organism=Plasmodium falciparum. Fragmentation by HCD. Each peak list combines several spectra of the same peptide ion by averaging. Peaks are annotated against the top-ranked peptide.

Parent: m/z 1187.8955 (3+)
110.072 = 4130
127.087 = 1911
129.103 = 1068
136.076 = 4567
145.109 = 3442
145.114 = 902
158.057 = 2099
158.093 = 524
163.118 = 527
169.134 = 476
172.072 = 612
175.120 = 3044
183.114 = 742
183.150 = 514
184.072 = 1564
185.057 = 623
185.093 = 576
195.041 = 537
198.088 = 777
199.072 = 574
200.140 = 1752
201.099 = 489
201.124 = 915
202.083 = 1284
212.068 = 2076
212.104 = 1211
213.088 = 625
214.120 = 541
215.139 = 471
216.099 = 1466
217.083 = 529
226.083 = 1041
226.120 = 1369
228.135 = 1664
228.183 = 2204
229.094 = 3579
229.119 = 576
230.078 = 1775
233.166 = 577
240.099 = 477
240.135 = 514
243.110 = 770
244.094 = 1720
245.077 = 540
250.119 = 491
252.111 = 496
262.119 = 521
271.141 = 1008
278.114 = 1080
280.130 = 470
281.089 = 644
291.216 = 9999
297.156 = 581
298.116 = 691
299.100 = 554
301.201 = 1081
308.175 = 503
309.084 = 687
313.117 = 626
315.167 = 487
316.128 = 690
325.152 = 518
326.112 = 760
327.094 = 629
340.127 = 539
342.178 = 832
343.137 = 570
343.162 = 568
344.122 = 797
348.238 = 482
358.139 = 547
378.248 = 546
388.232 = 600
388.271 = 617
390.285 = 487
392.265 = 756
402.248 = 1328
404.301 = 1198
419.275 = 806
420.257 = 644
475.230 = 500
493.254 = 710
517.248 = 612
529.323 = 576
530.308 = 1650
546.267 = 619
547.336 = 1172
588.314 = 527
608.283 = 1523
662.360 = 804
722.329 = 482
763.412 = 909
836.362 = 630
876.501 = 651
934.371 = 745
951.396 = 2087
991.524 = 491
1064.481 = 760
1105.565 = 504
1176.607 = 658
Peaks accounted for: y1 291.216, immonium Y 136.076, tag ion 145.109, b7 951.396, y3-17 530.308, b4 608.283, y2-17 402.248, y3 547.336, y5 763.412, int(INN) 342.178, y2 419.275, y4 662.360, int(NDN) 344.122, b8 1064.481, b7-17 934.371, b3 493.254, int(NNS-18) 298.116, int(NNS) 316.128, y9 1176.607, y6 876.501, b6 836.362, int(NSL-18) 297.156, y3-18 529.323, int(NNN) 343.137, int(NDI) 343.162, y8 1105.565, b1 308.175, y7 991.524, int(NSL) 315.167, b5 722.329
Shortlist:
- [iTRAQ4plex]-YANDNNDINNNYNNSLFIQANDLTDQQK[iTRAQ4plex] [0.99]
PTMs: an iTRAQ 4-plex tag on the N-terminus and an iTRAQ 4-plex tag on K28 | Molecular formula: C145[13C]6H229N43[15N]2O55